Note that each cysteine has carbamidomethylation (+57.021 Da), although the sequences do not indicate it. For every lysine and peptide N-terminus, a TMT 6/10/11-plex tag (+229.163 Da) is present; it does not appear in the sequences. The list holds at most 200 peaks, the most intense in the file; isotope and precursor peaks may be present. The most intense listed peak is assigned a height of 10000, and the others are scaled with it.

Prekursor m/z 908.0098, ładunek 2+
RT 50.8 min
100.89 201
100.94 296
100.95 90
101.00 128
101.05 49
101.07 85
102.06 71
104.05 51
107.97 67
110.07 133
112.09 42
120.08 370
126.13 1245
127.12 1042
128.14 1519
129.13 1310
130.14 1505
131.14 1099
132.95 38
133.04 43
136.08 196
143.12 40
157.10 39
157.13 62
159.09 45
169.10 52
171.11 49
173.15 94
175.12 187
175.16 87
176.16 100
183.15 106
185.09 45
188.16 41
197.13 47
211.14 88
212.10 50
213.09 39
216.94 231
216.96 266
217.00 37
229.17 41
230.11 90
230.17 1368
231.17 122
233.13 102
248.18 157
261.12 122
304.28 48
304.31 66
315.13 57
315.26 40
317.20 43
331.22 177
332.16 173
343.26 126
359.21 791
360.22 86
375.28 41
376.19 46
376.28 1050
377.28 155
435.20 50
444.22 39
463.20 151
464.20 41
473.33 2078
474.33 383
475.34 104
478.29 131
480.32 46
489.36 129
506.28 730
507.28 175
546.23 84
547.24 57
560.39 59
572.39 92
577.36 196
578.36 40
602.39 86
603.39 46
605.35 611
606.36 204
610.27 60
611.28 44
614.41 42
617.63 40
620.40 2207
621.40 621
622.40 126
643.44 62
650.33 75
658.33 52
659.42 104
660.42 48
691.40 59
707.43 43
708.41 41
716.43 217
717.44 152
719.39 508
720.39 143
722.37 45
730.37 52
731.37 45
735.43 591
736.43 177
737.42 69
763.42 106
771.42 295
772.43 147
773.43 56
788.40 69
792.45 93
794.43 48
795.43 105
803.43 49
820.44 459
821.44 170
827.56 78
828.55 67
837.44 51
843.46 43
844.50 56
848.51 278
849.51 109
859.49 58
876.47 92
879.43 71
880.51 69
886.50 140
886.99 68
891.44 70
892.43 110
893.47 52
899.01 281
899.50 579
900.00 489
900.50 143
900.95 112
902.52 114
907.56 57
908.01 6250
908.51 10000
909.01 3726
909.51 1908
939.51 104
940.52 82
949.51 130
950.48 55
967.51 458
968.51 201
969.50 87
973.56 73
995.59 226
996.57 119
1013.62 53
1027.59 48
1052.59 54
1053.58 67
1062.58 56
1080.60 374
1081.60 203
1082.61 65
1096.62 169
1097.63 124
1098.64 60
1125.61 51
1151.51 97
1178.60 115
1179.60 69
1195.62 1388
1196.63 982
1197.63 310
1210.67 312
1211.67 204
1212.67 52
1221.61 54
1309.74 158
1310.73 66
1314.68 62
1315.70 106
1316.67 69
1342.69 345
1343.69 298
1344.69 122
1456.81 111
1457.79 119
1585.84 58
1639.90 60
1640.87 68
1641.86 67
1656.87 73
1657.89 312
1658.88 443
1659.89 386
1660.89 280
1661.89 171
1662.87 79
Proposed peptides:
1. EFVNTFIDFPK 99%
Mods: only the fixed ones
Monoisotopic mass: 1814.0020 Da
Intensity explained: 81%
Fragment ions: 376.28 = y1 +K; 473.33 = y2 +P; 620.40 = y3 +F; 735.43 = y4 +D; 848.51 = y5 +I; 995.59 = y6 +F; 1096.62 = y7 +T; 1210.67 = y8 +N; 1309.74 = y9 +V; 1456.81 = y10 +F; 359.21 = b1 +E; 506.28 = b2 +F; 605.35 = b3 +V; 719.39 = b4 +N; 820.44 = b5 +T; 967.51 = b6 +F; 1080.60 = b7 +I; 1195.62 = b8 +D; 1342.69 = b9 +F; 602.39 = y3-H2O; 949.51 = b6-H2O; 950.48 = b6-NH3; 1062.58 = b7-H2O; 1178.60 = b8-NH3; 331.22 = a1; 478.29 = a2; 577.36 = a3; 691.40 = a4; 792.45 = a5; 899.01 = prec-H2O++; 899.50 = prec-NH3++; 908.01 = prec++; 376.19 = internal FID; 102.06 = imm(E); 120.08 = imm(F); 230.17 = tag ion; 126.13 = reporter; 127.12 = reporter; 128.14 = reporter; 129.13 = reporter; 130.14 = reporter; 131.14 = reporter; 231.17 = tag ion isotope; 360.22 = b1 isotope; 377.28 = y1 isotope; 474.33 = y2 isotope; 507.28 = b2 isotope; 603.39 = y3-H2O isotope; 606.36 = b3 isotope; 621.40 = y3 isotope; 720.39 = b4 isotope; 736.43 = y4 isotope; 821.44 = b5 isotope; 900.00 = prec-NH3++ isotope; 900.50 = prec-NH3++ 2nd isotope; 908.51 = prec++ isotope; 909.01 = prec++ 2nd isotope; 909.51 = prec++ 3rd isotope; 1081.60 = b7 isotope; 1082.61 = b7 2nd isotope; 1097.63 = y7 isotope; 1098.64 = y7 2nd isotope; 1179.60 = b8-NH3 isotope; 1196.63 = b8 isotope; 1197.63 = b8 2nd isotope; 1211.67 = y8 isotope; 1212.67 = y8 2nd isotope; 1310.73 = y9 isotope; 1343.69 = b9 isotope; 1344.69 = b9 2nd isotope

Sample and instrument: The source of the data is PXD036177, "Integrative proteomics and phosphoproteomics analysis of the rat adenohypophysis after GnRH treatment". The biological material was derived from Rattus norvegicus. The sample: material: adenohypophysis; multiplexed conditions: negative control and GnRH (gonadorelin) treated. Digestion: trypsin. MS/MS on Q Exactive HF, fragmentation by HCD.